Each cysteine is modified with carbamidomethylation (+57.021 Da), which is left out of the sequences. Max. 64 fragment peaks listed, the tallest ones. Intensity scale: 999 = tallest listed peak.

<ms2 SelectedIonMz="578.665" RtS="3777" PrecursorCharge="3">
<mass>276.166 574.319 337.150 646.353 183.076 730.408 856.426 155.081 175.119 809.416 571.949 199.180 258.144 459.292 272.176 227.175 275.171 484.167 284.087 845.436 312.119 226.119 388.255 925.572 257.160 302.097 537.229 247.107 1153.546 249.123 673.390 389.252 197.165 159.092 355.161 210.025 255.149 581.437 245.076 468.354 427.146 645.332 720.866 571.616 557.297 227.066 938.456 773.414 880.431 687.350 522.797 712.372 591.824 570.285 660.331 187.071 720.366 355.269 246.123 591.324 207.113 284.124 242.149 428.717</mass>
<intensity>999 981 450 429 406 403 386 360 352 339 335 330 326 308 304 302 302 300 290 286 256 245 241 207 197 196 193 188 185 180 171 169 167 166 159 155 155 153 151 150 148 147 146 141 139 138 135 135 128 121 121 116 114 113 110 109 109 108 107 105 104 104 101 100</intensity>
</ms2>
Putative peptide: KLILIGGTEYAGENKK (90%)
Molecular formula: C78H132N20O24
Theoretical neutral mass: 1732.9723 Da
Matched intensity: 13%
Cleavages seen: 7 of 15
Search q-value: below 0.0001
Protein match: Phosphoenolpyruvate carboxykinase (ATP) (pckA, Q5LVJ2)
Position in protein: 185-200
Species: Ruegeria pomeroyi
Precursor neutral mass: 1732.973 Da
Order not fixed by the main ion series: K1-I3, G6-T8, A11-E13, N14-K16
Peak identities: b3 355.269, y3 389.252, b4 468.354, b5 581.437, y6 646.353, y7 809.416, b9 925.572, y8 938.456, y11 1153.546

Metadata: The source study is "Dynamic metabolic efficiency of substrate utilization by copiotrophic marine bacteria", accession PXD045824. The study's record names Alteromonas macleodii and Ruegeria pomeroyi DSS-3. Sample conditions: strain: DSS-3; material: cells; medium: glucose + acetate. Enzyme used for proteolysis: trypsin. MS used: Orbitrap Fusion.